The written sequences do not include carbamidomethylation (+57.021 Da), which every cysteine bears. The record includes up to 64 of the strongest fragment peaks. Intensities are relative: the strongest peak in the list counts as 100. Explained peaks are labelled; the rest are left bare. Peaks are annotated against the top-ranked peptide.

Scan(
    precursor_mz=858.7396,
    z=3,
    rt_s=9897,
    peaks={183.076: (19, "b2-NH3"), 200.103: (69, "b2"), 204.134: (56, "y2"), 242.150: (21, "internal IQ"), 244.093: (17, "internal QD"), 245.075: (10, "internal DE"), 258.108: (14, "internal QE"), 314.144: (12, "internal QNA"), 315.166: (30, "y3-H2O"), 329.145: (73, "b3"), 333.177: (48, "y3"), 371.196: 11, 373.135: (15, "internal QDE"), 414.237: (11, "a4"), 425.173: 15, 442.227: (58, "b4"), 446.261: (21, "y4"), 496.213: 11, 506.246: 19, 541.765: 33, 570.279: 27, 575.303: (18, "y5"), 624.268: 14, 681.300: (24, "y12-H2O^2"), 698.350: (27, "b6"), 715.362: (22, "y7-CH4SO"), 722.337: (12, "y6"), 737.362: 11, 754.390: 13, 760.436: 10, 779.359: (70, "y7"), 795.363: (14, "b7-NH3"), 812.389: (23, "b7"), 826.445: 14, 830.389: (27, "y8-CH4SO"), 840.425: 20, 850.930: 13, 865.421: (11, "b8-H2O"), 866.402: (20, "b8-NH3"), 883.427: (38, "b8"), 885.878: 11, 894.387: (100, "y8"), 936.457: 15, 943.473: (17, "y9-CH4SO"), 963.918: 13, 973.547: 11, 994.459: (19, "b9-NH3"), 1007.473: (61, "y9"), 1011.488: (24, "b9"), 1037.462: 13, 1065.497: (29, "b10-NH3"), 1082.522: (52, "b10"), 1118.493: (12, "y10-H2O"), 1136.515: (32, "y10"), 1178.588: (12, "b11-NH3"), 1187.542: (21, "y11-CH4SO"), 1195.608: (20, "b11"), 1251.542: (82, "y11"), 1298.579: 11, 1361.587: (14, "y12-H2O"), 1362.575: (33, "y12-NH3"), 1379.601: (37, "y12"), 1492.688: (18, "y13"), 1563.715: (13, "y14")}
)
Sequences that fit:
- AQEIQQNAQALQDELDGM[Oxidation]EIEGK (confident, 99%)
Modifications: oxidation on M18
Molecular formula: C105H172N30O43S
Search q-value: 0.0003
Neutral mass: 2573.197 Da
Residues whose order the peaks leave open: A1-Q2, G22-K23

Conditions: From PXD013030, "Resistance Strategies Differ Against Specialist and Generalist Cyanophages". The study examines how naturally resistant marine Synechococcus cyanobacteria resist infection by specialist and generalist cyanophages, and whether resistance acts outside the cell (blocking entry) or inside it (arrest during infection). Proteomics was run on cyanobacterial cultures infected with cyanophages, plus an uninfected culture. Sample details: organism: Synechococcus; treatment: cyanophage infection. Digestion was done with trypsin. Acquisition details: instrument Q Exactive, fragmentation HCD.